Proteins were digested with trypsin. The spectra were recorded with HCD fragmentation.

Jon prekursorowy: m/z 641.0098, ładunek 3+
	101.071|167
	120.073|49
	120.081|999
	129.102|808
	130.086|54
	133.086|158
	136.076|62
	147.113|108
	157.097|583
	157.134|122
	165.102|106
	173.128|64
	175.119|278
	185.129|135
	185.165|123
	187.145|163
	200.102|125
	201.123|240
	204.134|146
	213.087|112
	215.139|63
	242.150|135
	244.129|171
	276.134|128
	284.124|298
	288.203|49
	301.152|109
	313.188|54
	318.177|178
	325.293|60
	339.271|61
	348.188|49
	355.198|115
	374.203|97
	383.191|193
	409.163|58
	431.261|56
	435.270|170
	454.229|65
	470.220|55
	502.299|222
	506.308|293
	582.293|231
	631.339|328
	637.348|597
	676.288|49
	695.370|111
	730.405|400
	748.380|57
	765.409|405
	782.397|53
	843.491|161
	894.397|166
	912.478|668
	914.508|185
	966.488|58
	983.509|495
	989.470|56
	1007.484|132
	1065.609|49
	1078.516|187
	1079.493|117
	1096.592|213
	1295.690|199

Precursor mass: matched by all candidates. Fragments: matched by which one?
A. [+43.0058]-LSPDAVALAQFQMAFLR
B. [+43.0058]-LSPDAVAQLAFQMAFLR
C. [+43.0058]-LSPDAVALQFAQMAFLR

B fits best. Totals of matched b and y ions: 10 for A, 12 for B and 10 for C.

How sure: 99%
Identified fragments:
Imm-Q 101.07
Imm-F 120.08
a1 129.10
b1 157.10
int. LA-CO 157.13
y1 175.12
int. LA 185.13
int. AQ 200.10
int. PD 213.09
int. QL 242.15
b2 244.13
int. FQ 276.13
int. PDA 284.12
y2 288.20
a3 313.19
int. PDAV 383.19
y3 435.27
int. PDAVA 454.23
y4 506.31
y5 637.35
y6-NH3 748.38
y6 765.41
y14-NH3++ 782.40
y7 912.48
y8-NH3 966.49
y8 983.51
y9 1096.59
y11 1295.69